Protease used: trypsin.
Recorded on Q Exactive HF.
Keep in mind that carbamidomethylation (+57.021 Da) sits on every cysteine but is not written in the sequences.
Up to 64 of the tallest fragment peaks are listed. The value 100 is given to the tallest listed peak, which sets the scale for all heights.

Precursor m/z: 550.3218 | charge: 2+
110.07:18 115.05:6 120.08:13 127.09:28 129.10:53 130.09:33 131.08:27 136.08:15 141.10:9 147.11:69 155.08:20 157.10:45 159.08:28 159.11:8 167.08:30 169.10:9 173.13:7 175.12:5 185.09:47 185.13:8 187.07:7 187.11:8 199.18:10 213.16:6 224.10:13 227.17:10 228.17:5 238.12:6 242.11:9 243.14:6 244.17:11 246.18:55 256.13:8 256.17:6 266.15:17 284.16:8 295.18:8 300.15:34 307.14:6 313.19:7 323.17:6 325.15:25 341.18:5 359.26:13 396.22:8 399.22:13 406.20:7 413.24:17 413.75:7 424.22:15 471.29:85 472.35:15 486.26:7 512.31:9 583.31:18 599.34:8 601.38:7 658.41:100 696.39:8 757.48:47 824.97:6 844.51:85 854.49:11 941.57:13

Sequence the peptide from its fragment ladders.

The precursor, m/z 550.3218 with charge state 2+, has neutral mass 1098.629 Da.

y ladder (C-terminus first), start = water + proton (19.018):
y1 147.11: +128.09 = K
y2 246.18: +99.07 = V
y3 359.26: +113.08 = L/I
y4 472.35: +113.09 = L/I
y? 658.41: +186.06 = a mass that would fit W, or A + D, or E + G
y? 757.48: +99.07 = V
y? 844.51: +87.03 = S
y? 941.57: +97.06 = P
From the last y ion to the intact peptide (MH+): 158.07 = a mass that would fit A + S, or G + T

The b ladder begins at 1.007 (a proton) and is read from the N-terminus:
b2 159.08: +158.07 = a mass that would fit A + S, or G + T
b3 256.13: +97.05 = P

That gives (158.07 Da)PSV(186.06 Da)LLVK; these steps do not settle the rest. Each L may be isoleucine.

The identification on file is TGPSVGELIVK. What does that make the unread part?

158.07 Da is TG, whose residues add up to 158.069.
186.06 Da is GE, whose residues add up to 186.064.
Peptide mass: 1098.628 Da (calculated).

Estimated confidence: 99%
Fragment ions: {"147.11": "y1", "246.18": "y2", "359.26": "y3", "472.35": "y4", "658.41": "y6", "757.48": "y7", "844.51": "y8", "941.57": "y9", "471.29": "y9++", "159.08": "b2", "256.13": "b3", "129.10": "y1-H2O", "130.09": "y1-NH3", "228.17": "y2-H2O", "413.75": "y8-H2O++", "238.12": "b3-H2O", "325.15": "b4-H2O", "424.22": "b5-H2O", "131.08": "a2", "127.09": "int(GP-CO)", "155.08": "int(GP)", "157.10": "int(VG)", "159.11": "int(SV-CO)", "167.08": "int(PS-H2O)", "169.10": "int(SV-H2O)", "185.09": "int(PS)", "187.07": "int(GE)", "187.11": "int(SV)", "199.18": "int(LI-CO)", "213.16": "int(IV)", "224.10": "int(GPS-H2O)", "227.17": "int(LI)", "242.11": "int(GPS)", "243.14": "int(EL)", "266.15": "int(PSV-H2O)", "284.16": "int(PSV)", "300.15": "int(GEL)", "341.18": "int(GPSV)", "399.22": "int(VGEL)", "413.24": "int(GELI)", "583.31": "int(PSVGEL)"}